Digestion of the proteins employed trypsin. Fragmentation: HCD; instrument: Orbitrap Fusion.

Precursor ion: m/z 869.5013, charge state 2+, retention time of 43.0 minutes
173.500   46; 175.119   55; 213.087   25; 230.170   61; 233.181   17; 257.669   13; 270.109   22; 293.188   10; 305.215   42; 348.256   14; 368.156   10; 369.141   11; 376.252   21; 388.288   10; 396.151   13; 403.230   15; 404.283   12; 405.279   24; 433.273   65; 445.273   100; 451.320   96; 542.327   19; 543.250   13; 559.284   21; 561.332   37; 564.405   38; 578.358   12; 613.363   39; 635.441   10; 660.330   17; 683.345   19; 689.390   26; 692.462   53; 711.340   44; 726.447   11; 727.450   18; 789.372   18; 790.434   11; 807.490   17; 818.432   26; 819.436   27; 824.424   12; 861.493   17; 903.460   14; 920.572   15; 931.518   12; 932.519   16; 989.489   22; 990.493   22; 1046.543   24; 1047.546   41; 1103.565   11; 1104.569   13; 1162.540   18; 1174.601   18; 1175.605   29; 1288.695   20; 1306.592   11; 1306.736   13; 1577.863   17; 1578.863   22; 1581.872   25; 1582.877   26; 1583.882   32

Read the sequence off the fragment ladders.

The precursor ion at m/z 869.5013 carries charge 2+, so its neutral mass is 1736.988 Da.

y series from the C-terminal end, starting value H2O + H+ (19.018):
y1 451.320: +432.302 = K(+304.21)
y2 564.405: +113.085 = L/I
y3 635.441: +71.036 = A
y4 692.462: +57.021 = G
y5 807.490: +115.028 = D
y6 920.572: +113.082 = L/I
End of the y ladder to MH+: 817.42 = an unread stretch

Here is the b series, read from the N-terminus and starting from a proton (1.007):
b1 433.273: +432.266 = Q with the terminal +304.21
b2 561.332: +128.059 = Q
b3 689.390: +128.058 = Q
b4 818.432: +129.042 = E
b5 931.518: +113.086 = L/I
b6 1046.543: +115.025 = D
b7 1103.565: +57.022 = G
b8 1174.601: +71.036 = A
Remainder from the last b ion to MH+ minus water: 545.38 = a gap that fits K(+304.21) + L/I (order open)

Sequence matched: (+304.21)-QQQELDGALK(+304.21) (theoretical mass 1736.992 Da). The ladders do not distinguish L from I.

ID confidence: 99%
Assigned peaks:
  451.320 y1
  433.273 b1
  692.462 y4
  305.215 cleaved tag
  564.405 y2
  561.332 b2
  819.436 b4 13C
  689.390 b3
  818.432 b4
  1046.543 b6
  405.279 a1
  1288.695 y9-NH3
  1174.601 b8
  807.490 y5
  920.572 y6
  1104.569 b7 13C
  931.518 b5
  1103.565 b7
  790.434 a4
  635.441 y3